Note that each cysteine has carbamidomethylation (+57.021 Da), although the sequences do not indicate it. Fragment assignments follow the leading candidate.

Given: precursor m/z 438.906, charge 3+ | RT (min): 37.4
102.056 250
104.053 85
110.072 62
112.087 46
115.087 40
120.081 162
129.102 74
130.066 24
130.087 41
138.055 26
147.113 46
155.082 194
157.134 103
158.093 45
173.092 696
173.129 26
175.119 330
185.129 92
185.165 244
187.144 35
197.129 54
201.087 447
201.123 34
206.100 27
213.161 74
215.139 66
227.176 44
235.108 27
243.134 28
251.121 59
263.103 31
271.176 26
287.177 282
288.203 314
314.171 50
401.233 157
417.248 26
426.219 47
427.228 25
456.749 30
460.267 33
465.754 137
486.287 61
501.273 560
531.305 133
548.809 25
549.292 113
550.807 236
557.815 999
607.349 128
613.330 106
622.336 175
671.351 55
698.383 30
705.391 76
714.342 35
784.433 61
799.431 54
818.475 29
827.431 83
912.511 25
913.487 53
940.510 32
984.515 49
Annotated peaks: 102.06 (immonium E); 112.09 (immonium R-17); 157.13 (LA-28 internal); 158.09 (y1-17); 173.09 (a2); 175.12 (y1); 185.13 (LA internal); 201.09 (b2); 215.14 (EL-28 internal); 243.13 (EL internal); 271.18 (y2-17); 287.18 (y4^2); 288.20 (y2); 314.17 (b3); 401.23 (y6^2); 417.25 (y3); 456.75 (y7-18^2); 465.75 (y7^2); 501.27 (y8^2); 548.81 (y9-18^2); 557.82 (y9^2); 613.33 (y10-18^2); 622.34 (y10^2); 671.35 (y5-17); 784.43 (y6-17); 984.52 (y8-17)
Putative peptide: AELAELDRELR (prob. 99%)
Mods: none
Elemental formula: C55H95N17O20
Matched intensity: 66%
Backbone bonds with an ion: 9 of 10
Protein's organism: Frankia alni

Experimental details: Sample organism: Frankia alni ACN14a. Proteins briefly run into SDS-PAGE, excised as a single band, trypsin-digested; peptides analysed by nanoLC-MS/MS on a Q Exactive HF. Sample conditions: strain: ACN14a. Proteolysis: trypsin.